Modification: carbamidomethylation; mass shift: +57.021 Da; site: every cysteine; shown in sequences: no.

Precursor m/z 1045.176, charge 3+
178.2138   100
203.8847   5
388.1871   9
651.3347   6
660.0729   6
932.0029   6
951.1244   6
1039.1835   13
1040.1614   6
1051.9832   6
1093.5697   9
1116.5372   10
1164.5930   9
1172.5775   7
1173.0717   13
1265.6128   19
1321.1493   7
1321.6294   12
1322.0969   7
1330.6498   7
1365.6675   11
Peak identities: 1093.57 -> y10, 1164.59 -> y11 +A, 651.33 -> y12^2 +H, 1172.58 -> y19^2, 1265.61 -> y20^2 +W, 1321.15 -> y21-NH3^2, 388.19 -> b3-NH3, 1039.18 -> p-H2O^3, 1173.07 -> y19^2 13C
Putative peptide: QYLAQWLEK(+114.04)QDWEHAANDVSFATIR
ID confidence: 60%
Competing matches: n/a
Observed mass: 3132.506 Da

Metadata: Organism(s): Homo sapiens. Experimental condition: strain: HEK293T; material: cells; genotype: mysterin RING finger and RZ finger mutant (H4014N/H4509A) overexpression; extract: K-ε-GG ubiquitin remnant peptide enrichment. The sample was digested using trypsin. MS2 spectra: HCD, acquired on Orbitrap Fusion Lumos.